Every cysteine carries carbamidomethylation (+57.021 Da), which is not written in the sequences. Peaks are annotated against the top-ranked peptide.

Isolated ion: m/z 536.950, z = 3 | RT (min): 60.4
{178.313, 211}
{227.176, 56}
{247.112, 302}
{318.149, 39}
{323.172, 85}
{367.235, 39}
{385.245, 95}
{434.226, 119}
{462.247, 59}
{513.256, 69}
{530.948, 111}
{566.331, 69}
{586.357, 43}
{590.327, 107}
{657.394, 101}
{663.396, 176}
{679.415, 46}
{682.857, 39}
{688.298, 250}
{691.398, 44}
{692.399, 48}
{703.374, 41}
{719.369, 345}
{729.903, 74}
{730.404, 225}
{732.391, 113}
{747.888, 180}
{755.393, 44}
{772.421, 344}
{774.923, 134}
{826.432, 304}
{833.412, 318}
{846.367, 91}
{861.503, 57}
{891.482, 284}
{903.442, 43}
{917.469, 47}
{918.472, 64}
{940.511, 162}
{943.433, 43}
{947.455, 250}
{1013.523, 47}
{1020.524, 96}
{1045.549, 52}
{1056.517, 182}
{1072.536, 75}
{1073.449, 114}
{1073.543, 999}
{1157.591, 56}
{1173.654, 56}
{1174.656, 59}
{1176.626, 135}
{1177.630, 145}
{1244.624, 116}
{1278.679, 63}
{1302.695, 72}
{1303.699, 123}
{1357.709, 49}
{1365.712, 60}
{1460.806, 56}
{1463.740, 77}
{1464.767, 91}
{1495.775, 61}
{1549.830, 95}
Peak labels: 566.33 y5 | 679.42 y6 | 663.40 z6 | 891.48 z8 | 1020.52 z9 | 1176.63 z10 | 682.86 z12^2 | 732.39 z13^2 | 434.23 c4 | 590.33 c5 | 719.37 c6 | 833.41 c7 | 947.46 c8 | 1157.59 c10 | 1244.62 c11 | 1357.71 c12 | 747.89 c13^2 | 367.24 z3+H | 1177.63 z10+H | 1278.68 z11+H | 1365.71 z12+H | 513.26 b9-H2O^2 | 530.95 p-H2O^3
Possible peptides:
- EVSTRENNLPSLHL (99%)
Modified residues: none
Explained intensity: 37%
Bond coverage: 12 of 13
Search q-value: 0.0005
Protein's organism: Homo sapiens
Precursor neutral mass: 1607.828 Da

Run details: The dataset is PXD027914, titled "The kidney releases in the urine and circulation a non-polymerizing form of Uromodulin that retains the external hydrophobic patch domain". This one is from Homo sapiens. Sample conditions: method: Orbitrap Fusion Lumos, chymotrypsin digest, EThcD. Protease used: chymotrypsin. Fragment ions were generated by EThcD.